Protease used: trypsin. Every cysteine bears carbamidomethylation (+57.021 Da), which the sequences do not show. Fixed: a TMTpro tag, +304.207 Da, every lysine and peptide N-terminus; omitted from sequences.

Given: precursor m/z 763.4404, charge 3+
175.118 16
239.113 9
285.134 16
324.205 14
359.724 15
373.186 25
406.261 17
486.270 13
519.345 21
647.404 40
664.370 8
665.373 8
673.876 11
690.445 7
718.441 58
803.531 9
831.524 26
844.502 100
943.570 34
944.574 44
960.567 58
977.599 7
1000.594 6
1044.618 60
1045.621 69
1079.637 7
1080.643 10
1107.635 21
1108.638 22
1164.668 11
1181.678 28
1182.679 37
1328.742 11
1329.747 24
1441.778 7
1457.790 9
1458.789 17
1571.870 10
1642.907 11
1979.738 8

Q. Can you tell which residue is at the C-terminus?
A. Arginine (R)

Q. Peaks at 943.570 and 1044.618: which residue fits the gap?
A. Observed difference: 101.048. Matching residue: threonine (T). Residue mass: 101.048.

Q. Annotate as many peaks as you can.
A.
mz,ion
175.118,y1
844.502,y7
943.570,y8
1044.618,y9
1181.678,y10
1328.742,y11
1457.790,y12
406.261,b1
519.345,b2
647.404,b3
718.441,b4
831.524,b5
960.567,b6
1107.635,b7
664.370,b9-H2O²⁺
690.445,a4
803.531,a5
1079.637,a7
239.113,internal HT
285.134,internal FH
373.186,internal PFQ
486.270,internal PFQL
1045.621,y9 13C
1108.638,b7 13C
1182.679,y10 13C

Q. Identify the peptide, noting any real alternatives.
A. TLQALEFHTVPFQLLAR
Match confidence: 99%
Lower-ranked matches: none in contention